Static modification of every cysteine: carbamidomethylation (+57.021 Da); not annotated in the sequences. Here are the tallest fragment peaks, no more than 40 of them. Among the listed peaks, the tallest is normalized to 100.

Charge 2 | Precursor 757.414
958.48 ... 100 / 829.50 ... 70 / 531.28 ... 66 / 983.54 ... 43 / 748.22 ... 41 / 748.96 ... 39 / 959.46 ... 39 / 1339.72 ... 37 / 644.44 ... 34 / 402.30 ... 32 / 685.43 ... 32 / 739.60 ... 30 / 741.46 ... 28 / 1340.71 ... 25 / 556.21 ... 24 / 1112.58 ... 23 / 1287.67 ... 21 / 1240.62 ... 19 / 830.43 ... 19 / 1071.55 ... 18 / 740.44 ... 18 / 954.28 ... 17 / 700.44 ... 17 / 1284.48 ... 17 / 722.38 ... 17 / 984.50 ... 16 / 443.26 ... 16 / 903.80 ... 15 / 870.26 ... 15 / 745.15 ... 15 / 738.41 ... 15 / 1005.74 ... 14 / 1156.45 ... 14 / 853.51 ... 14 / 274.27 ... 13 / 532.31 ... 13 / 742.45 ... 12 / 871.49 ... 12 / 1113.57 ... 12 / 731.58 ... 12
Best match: IIDTLEANIEQVR (0.99)
Calculated monoisotopic mass: 1512.8148 Da | Share of listed intensity explained: 76% | Residues whose order the peaks leave open: D3-T4, A7-I9
Assigned peaks: 274.27 [y2] | 402.30 [y3] | 443.26 [b4] | 531.28 [y4] | 532.31 [y4 M+1] | 556.21 [b5] | 644.44 [y5 or y11++] | 685.43 [b6] | 738.41 [b7-H2O] | 741.46 [y6-NH3] | 742.45 [y6-NH3 M+1] | 748.22 [p-H2O++] | 829.50 [y7] | 830.43 [y7 M+1] | 853.51 [b8-NH3] | 958.48 [y8] | 959.46 [y8 M+1] | 983.54 [b9] | 984.50 [b9 M+1] | 1071.55 [y9] | 1112.58 [b10] | 1113.57 [b10 M+1] | 1240.62 [b11] | 1287.67 [y11] | 1339.72 [b12] | 1340.71 [b12 M+1]

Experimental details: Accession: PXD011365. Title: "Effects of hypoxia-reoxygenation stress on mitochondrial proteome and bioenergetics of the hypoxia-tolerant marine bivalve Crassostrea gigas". Material from Magallana gigas was analysed. The sample: material: gill mitochondria; extract: phosphoprotein-enriched mitochondrial proteins. Digested with trypsin. Fragment masses are of low resolution, good to about 0.5 m/z.